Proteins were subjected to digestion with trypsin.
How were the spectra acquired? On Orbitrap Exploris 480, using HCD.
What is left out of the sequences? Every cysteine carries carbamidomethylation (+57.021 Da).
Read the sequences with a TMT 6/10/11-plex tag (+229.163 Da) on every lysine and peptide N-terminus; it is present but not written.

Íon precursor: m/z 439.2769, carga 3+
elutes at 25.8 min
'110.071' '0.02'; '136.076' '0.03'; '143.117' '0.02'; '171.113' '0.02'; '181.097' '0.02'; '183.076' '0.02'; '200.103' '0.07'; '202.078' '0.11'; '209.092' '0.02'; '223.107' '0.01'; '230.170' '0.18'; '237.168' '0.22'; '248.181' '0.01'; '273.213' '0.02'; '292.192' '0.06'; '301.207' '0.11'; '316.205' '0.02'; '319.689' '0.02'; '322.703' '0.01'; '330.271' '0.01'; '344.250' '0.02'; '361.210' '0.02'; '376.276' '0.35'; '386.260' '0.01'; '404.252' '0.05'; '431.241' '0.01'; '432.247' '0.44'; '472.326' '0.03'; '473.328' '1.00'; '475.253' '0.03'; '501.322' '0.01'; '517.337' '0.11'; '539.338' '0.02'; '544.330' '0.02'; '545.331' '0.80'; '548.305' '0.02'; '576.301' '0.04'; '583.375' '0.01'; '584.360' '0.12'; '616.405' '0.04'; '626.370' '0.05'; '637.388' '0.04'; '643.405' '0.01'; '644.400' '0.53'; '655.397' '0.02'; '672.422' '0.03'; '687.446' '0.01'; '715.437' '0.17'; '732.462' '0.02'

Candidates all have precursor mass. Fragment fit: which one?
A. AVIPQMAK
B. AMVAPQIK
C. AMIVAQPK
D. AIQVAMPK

Answer C: AMIVAQPK. b and y ions matched in the spectrum: 2 for A, 3 for B, 9 for C and 4 for D.

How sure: 99%
Peak identities: 143.12 internal-VA-CO, 171.11 internal-VA, 200.10 internal-AQ, 230.17 cleaved tag, 237.17 y2²⁺, 273.21 a1, 301.21 b1, 376.28 y1, 404.25 a2, 432.25 b2, 473.33 y2, 517.34 a3, 545.33 b3, 583.38 y3-H2O, 584.36 y3-NH3, 616.41 a4, 644.40 b4, 655.40 y4-NH3, 672.42 y4, 687.45 a5, 715.44 b5